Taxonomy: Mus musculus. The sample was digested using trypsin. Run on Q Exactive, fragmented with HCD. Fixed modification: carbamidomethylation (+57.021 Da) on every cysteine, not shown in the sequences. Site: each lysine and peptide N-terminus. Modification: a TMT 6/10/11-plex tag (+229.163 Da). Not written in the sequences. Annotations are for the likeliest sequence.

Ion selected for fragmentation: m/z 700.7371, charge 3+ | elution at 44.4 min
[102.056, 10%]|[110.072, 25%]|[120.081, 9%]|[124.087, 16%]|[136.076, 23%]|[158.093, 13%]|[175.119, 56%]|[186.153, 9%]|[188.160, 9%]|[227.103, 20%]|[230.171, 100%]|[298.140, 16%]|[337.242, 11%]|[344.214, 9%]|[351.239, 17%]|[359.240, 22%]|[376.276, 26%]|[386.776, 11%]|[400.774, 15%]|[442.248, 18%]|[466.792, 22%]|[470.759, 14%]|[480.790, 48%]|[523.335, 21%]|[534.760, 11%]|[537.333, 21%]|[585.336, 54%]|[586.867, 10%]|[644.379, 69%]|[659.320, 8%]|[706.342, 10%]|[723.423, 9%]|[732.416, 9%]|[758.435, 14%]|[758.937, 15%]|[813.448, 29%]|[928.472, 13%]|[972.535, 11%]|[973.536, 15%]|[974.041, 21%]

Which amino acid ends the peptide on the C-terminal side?
Residue: arginine (R).

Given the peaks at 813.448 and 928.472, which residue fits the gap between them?
Between the peaks lies a gap of 115.024, matching aspartate (D), for which the residue mass is 115.027.

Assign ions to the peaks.
m/z 175.119: y1 +R
m/z 359.240: y3 +AL
m/z 585.336: y5 +PE
m/z 813.448: y7 +VE
m/z 928.472: y8 +D
m/z 344.214: b1 +N
m/z 351.239: b2(2+) +K
m/z 400.774: b3(2+) +V
m/z 480.790: b4(2+) +C
m/z 537.333: b5(2+) +L
m/z 586.867: b6(2+) +V
m/z 644.379: b7(2+) +D
m/z 758.435: b9(2+) +VE
m/z 158.093: y1-NH3
m/z 227.103: internal EP
m/z 298.140: internal PEA
m/z 102.056: imm. E
m/z 230.171: intact tag
m/z 758.937: b9(2+)+i

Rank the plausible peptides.
1. NKVCLVDVEPEALR | 99%

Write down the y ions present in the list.
y1, y3, y5, y7 and y8.

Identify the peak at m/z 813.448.
The identity of the m/z 813.448 peak is y7: the last 7 residues (VEPEALR), charge 1+.

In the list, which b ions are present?
b1, b2, b3, b4, b5, b6, b7 and b9.